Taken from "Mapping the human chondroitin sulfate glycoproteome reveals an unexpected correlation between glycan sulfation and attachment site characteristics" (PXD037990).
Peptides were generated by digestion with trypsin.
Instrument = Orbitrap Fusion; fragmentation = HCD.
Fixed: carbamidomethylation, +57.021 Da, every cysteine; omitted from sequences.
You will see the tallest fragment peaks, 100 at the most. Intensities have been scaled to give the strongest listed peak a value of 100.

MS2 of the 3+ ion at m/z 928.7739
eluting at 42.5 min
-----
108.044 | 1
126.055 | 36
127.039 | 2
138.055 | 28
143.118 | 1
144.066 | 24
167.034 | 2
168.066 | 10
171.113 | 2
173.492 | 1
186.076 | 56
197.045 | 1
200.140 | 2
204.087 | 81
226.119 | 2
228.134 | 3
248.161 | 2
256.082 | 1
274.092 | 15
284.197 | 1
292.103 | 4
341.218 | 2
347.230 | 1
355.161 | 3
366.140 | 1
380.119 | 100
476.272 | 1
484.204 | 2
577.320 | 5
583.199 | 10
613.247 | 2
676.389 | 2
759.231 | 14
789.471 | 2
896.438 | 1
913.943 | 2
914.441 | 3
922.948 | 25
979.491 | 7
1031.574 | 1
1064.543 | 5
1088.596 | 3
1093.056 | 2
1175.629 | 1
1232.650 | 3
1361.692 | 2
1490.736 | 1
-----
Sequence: AVLPQEEEGSGGGQLVTEVTK and O-linked sugar of composition HexNAc1Hex1NeuAc1 (+656.228 Da), position not fixed by the fragments
Confidence in the match: 0.90
Explained peaks: 138.055 -> HexNAc fragment | 143.118 -> a2 | 144.066 -> HexNAc fragment | 168.066 -> HexNAc-2H2O | 171.113 -> b2 | 186.076 -> HexNAc-H2O | 204.087 -> HexNAc | 226.119 -> int PQ | 248.161 -> y2 | 274.092 -> NeuAc-H2O | 284.197 -> b3 | 292.103 -> NeuAc | 341.218 -> int QLV | 347.230 -> y3 | 355.161 -> int PQE | 366.140 -> HexHexNAc | 476.272 -> y4 | 484.204 -> int PQEE | 577.320 -> y5 | 613.247 -> int PQEEE | 676.389 -> y6 | 789.471 -> y7 | 896.438 -> b8 | 913.943 -> y18-H2O++ | 914.441 -> y18-NH3++ | 922.948 -> y18++ | 979.491 -> y19++ | 1031.574 -> y10 | 1064.543 -> Y0++ | 1088.596 -> y11 | 1175.629 -> y12 | 1232.650 -> y13 | 1361.692 -> y14 | 1490.736 -> y15